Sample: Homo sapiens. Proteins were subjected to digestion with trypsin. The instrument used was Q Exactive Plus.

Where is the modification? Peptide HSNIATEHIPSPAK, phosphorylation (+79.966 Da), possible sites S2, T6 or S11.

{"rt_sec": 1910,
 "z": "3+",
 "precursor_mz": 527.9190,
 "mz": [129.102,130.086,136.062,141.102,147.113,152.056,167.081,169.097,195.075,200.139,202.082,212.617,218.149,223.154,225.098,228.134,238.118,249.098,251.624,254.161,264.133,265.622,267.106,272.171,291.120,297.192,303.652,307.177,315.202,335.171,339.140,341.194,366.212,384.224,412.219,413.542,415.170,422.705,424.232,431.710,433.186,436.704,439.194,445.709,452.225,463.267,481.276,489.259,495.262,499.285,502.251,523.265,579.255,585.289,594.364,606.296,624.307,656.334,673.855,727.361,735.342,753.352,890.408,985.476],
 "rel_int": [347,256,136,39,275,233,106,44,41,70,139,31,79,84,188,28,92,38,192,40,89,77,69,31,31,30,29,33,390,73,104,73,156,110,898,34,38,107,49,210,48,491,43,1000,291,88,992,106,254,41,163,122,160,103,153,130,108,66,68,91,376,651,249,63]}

Evidence: b(8) 2+ at 445.709, b(7) at 753.352 and b(8) at 890.408. Fits S11. Does not fit T6. The signal assigned to b(8) 2+ at 445.709, b(4) at 452.225 and b(7) at 753.352 is compatible with S11 and not with S2. Result: site S11, HSNIATEHIPS[+79.9663]PAK.

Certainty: 99%
Fragment assignments:
129.102: y(1)-H2O
130.086: y(1)-NH3
141.102: internal-PA-CO
147.113: y(1)
169.097: internal-PA
200.139: y(2)-H2O
202.082: internal-SN
218.149: y(2)
225.098: b(2)
228.134: internal-NI
297.192: y(3)-H2O
303.652: b(6)-H2O 2+
315.202: y(3)
339.140: b(3)
366.212: y(7)-H3PO4 2+
384.224: y(4)-H3PO4
424.232: a(4)
436.704: b(8)-H2O 2+
439.194: internal-ATEH
445.709: b(8) 2+
452.225: b(4)
481.276: y(5)-H3PO4
495.262: precursor-H3PO4 3+
502.251: b(9) 2+
523.265: b(5)
579.255: y(5)
585.289: b(11)-H3PO4 2+
594.364: y(6)-H3PO4
606.296: b(6)-H2O
624.307: b(6)
673.855: y(13)-H3PO4 2+
735.342: b(7)-H2O
753.352: b(7)
890.408: b(8)
985.476: b(9)-H2O